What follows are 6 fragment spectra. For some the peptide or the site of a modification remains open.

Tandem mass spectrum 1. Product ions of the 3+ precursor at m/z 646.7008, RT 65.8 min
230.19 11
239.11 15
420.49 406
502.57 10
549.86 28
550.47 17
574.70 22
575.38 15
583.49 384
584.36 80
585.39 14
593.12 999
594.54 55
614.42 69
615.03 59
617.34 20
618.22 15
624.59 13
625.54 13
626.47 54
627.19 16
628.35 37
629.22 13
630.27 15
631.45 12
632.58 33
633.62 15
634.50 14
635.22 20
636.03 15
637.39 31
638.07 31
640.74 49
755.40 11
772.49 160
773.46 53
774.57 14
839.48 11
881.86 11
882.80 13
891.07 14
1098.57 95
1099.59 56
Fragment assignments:
420.49	y7²⁺
549.86	b8²⁺
583.49	y10²⁺
772.49	b5
1098.57	b8
1099.59	b8 M+1
Candidates, best first: {"(+229.16)-LTGRDPNDVRPIQAR picked at isotope +1": "75%"}

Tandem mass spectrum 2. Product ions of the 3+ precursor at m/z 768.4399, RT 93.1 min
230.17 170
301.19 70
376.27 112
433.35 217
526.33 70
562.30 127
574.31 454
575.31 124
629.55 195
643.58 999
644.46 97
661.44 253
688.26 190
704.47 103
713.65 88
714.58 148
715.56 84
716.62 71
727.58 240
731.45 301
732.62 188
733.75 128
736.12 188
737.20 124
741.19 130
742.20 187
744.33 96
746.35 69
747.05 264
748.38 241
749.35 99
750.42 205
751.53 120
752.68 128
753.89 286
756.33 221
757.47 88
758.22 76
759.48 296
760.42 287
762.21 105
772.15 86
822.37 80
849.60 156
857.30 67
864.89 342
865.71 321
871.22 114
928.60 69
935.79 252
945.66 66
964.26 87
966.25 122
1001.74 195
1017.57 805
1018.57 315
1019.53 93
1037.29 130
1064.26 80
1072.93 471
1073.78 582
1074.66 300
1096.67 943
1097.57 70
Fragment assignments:
301.19	b1
376.27	y1
433.35	y2
562.30	y3
574.31	b4
575.31	b4 M+1
643.58	b9²⁺
661.44	b5
688.26	y8²⁺
714.58	y9-H2O²⁺
727.58	b11²⁺
731.45	y4-NH3
748.38	y4
749.35	y4 M+1
762.21	prec-H2O³⁺
772.15	y10²⁺
849.60	y5
864.89	y12²⁺
871.22	b13²⁺
928.60	b8
935.79	b14²⁺
964.26	b15²⁺
966.25	y14²⁺
1001.74	y15²⁺
1017.57	y7
1018.57	y7 M+1
Candidates, best first: {"(+229.16)-AASDSVPAK(+229.16)PATWEGK(+229.16) picked at isotope +1": "99%"}
Protein match: Putative Polycomb group protein ASXL2 (ASXL2, Q76L83)

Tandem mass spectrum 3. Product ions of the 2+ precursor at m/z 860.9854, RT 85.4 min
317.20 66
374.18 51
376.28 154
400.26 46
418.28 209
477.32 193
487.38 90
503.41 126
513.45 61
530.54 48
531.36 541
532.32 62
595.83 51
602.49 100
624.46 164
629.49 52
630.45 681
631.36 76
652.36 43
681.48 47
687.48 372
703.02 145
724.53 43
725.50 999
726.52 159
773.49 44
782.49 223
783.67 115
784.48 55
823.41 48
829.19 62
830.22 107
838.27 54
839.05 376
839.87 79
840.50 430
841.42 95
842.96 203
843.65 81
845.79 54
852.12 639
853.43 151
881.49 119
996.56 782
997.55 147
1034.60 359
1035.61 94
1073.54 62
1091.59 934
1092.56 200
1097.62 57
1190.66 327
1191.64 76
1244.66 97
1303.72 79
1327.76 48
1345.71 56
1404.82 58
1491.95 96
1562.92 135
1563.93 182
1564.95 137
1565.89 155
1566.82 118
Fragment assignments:
317.20	b1
376.28	y1
400.26	b2-H2O
418.28	b2
477.32	y2
503.41	a3
513.45	b3-H2O
531.36	b3
532.32	b3 M+1
595.83	y8²⁺
602.49	a4
624.46	y3
630.45	b4
631.36	b4 M+1
652.36	y9²⁺
687.48	b5
703.02	y10²⁺
725.50	y4
726.52	y4 M+1
823.41	y5-NH3
840.50	y5
841.42	y5 M+1
852.12	prec-H2O²⁺
881.49	b6
996.56	b7
997.55	b7 M+1
1034.60	y6
1035.61	y6 M+1
1073.54	y7-H2O
1091.59	y7
1092.56	y7 M+1
1097.62	b8
1190.66	y8
1191.64	y8 M+1
1244.66	b9
1303.72	y9
1327.76	b10-H2O
1345.71	b10
1404.82	y10
Candidates, best first: {"(+229.16)-STLVGH(+57.02)DTFTK(+229.16)": "90%"}
Protein match: Streptavidin (P22629)

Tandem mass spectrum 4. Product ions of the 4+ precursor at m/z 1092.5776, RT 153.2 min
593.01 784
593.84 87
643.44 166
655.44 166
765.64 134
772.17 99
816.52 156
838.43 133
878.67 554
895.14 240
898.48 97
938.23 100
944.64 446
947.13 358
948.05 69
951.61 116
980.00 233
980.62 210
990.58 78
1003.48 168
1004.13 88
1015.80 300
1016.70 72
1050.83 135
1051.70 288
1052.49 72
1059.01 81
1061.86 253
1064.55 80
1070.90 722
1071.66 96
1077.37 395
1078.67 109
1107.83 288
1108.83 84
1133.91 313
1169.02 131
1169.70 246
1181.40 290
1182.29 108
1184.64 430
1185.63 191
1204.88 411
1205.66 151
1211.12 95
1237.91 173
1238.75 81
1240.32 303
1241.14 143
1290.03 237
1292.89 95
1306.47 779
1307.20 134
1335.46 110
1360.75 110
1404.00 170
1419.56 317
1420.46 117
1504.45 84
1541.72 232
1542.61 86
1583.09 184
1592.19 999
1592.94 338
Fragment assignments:
593.01	y11²⁺
643.44	y12²⁺
655.44	b4
765.64	y14²⁺
816.52	y7
878.67	y16²⁺
898.48	b7
944.64	b16²⁺
947.13	y17²⁺
990.58	y9
1077.37	y19²⁺
1107.83	b20²⁺
1133.91	y20²⁺
1169.02	y21²⁺
1181.40	b21²⁺
1184.64	y11
1185.63	y11 M+1
1204.88	y22²⁺
1237.91	b22²⁺
1240.32	y23²⁺
1290.03	y24²⁺
1306.47	b23²⁺
1360.75	b11
1404.00	y26²⁺
1419.56	b25²⁺
1541.72	b27²⁺
1592.19	b28²⁺
Candidates, best first: {"(+229.16)-AQLLGEGFADESLDLVAAALFLHPEPFTPPSSPQVGFLR picked at isotope +1": "99%"}
Protein match: Nucleolar protein 6 (NOL6, Q9H6R4)

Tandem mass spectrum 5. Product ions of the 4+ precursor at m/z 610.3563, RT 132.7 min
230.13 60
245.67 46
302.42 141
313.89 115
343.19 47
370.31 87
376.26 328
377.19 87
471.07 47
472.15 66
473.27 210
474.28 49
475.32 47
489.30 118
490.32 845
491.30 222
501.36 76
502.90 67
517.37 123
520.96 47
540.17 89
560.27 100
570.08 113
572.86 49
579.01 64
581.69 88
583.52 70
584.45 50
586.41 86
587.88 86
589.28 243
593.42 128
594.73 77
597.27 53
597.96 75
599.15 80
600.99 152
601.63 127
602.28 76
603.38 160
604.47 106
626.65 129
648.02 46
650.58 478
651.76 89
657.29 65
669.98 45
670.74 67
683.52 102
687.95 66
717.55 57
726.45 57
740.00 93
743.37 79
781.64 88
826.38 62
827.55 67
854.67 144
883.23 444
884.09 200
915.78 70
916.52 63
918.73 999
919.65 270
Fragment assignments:
302.42	y3²⁺
376.26	y1
377.19	y1 M+1
473.27	y2-NH3
474.28	y2-NH3 M+1
490.32	y2
491.30	y2 M+1
586.41	y3-NH3
603.38	y3
650.58	y11²⁺
683.52	b10²⁺
740.00	b11²⁺
781.64	b12-H2O²⁺
854.67	b14²⁺
883.23	b15²⁺
918.73	b16²⁺
Candidates, best first: {"(+229.16)-TIQVEN(+0.98)SHLILTGAGALNK(+229.16)": "65%", "(+229.16)-TIQ(+0.98)VENSHLILTGAGALNK(+229.16)": "20%"}
Too few site-determining ions to place the modification firmly.
Protein match: Acetyl-CoA carboxylase 1 (ACACA, Q13085)

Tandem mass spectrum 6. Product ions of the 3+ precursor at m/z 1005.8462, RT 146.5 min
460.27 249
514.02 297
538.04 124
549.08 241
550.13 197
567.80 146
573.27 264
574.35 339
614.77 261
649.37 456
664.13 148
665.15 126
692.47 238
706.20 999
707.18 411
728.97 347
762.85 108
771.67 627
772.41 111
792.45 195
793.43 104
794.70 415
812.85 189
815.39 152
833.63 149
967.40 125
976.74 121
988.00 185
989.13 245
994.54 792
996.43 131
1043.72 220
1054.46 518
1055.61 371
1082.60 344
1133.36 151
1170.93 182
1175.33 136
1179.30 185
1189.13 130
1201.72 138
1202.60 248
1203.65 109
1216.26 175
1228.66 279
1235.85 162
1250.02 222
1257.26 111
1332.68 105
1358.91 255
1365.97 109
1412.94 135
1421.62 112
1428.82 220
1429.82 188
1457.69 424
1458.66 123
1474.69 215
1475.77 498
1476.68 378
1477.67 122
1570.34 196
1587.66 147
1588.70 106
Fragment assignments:
460.27	b2
573.27	b3
664.13	y5
728.97	y12-H2O²⁺
771.67	b12²⁺
792.45	y6
793.43	y6 M+1
794.70	y13²⁺
1054.46	y8
1055.61	y8 M+1
1201.72	y9
1228.66	b9
1421.62	b23²⁺
1428.82	b11
1429.82	b11 M+1
1474.69	y12
1587.66	y13
1588.70	y13 M+1
Candidates, best first: {"(+229.16)-TEIQQQSALSLLN(+0.98)GTFDFQNDFLR": "50%", "(+229.16)-TEIQQQSALSLLNGTFDFQN(+0.98)DFLR": "25%"}
Too few site-determining ions to place the modification firmly.

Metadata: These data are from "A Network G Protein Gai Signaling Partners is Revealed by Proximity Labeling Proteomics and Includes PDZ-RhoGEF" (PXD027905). Sample: Homo sapiens. Reduction with DTT, chloroacetamide alkylation, trypsin digestion, C18 desalting, TMT10plex labeling, pooled, high-pH reversed-phase fractionation into 8 fractions; nano-LC C18 50 cm, Orbitrap Fusion, multinotch SPS-MS3 quantitation. Digestion: trypsin. Acquisition: CID on Orbitrap Fusion. MS2 resolution: low (0.5 m/z tolerance).